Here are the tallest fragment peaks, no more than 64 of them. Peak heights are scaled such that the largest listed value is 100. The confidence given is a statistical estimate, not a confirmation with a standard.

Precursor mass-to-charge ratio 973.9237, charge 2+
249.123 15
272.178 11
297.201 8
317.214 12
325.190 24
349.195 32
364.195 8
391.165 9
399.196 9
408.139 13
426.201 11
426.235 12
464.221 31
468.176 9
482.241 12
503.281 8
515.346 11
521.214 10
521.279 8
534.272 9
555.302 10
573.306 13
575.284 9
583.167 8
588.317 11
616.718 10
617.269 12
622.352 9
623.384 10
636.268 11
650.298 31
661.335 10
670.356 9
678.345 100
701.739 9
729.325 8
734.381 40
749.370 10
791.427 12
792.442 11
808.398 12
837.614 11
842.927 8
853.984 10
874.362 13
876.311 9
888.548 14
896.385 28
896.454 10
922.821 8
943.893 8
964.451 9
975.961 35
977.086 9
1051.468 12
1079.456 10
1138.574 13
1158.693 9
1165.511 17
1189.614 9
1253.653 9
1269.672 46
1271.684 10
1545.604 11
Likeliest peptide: LAGYDDFNC(+71.04)NIWDAMK (likely, 80%)
Peaks accounted for:
y3: 349.195
y4: 464.221
b6-H2O: 617.269
y5: 650.298
b8: 896.385
y8: 1051.468
y9: 1165.511

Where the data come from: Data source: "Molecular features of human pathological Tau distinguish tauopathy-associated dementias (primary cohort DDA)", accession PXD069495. The sample was sourced from Homo sapiens. Recorded for this sample: material: cerebral cortex; clinical group: Alzheimer disease; extract: sarkosyl-insoluble fraction. For digestion, trypsin was used. Data were collected on timsTOF Pro.